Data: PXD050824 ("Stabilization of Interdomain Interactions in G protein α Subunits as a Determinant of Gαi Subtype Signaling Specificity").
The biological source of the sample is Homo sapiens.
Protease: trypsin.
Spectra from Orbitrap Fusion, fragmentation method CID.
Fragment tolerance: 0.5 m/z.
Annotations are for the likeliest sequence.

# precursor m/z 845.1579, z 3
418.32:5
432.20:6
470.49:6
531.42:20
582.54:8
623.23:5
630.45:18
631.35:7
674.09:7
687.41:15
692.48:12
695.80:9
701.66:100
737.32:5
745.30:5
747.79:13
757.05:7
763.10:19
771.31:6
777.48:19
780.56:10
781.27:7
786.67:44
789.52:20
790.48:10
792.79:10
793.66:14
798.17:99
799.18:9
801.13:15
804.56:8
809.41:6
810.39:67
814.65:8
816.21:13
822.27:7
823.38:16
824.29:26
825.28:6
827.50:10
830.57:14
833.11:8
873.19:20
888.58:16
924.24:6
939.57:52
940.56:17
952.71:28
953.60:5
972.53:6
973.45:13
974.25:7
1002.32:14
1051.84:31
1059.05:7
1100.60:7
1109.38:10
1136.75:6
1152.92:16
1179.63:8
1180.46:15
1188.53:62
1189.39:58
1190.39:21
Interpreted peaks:
| m/z | ion |
|---|---|
| 701.66 | b13+++ |
| 798.17 | y11++ |
| 810.39 | b17+++ |
| 939.57 | b7 |
| 786.67 | b16+++ |
| 1051.84 | b13++ |
| 952.71 | y14++ |
| 873.19 | b12++ |
| 531.42 | b3 |
| 789.52 | y6 |
| 763.10 | b15+++ |
| 630.45 | b4 |
| 940.56 | b7 M+1 |
| 888.58 | y7 |
| 823.38 | b11++ |
| 687.41 | b5 |
| 1002.32 | y15++ |
| 747.79 | y10++ |
| 790.48 | y6 M+1 |
| 1109.38 | y17++ |
| 814.65 | b11-H2O++ |
| 582.54 | b12+++ |
| 631.35 | b4 M+1 |
| 674.09 | y9++ |
| 924.24 | y13++ |
| 470.49 | b7++ |
| 432.20 | y5 |
| 418.32 | b2 |
Best match: (tmt)-STLVGHDTFTK(tmt)VK(tmt)PSAAS
Match probability: 0.99
Elemental formula: C105[13C]12H192N25[15N]3O33 | Theoretical neutral mass: 2532.4520 Da | Precursor mass error: -0.1 ppm | Intensity explained: 59% | Bond coverage: 14 of 17 | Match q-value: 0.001 | Protein match: Streptavidin (P22629) | Residues: 146-163 | Organism: Streptomyces avidinii | Observed mass: 2532.452 Da | Termini: one end was not made by the enzyme | Order not fixed by the main ion series: H6-D7, T10-K11, P14-S15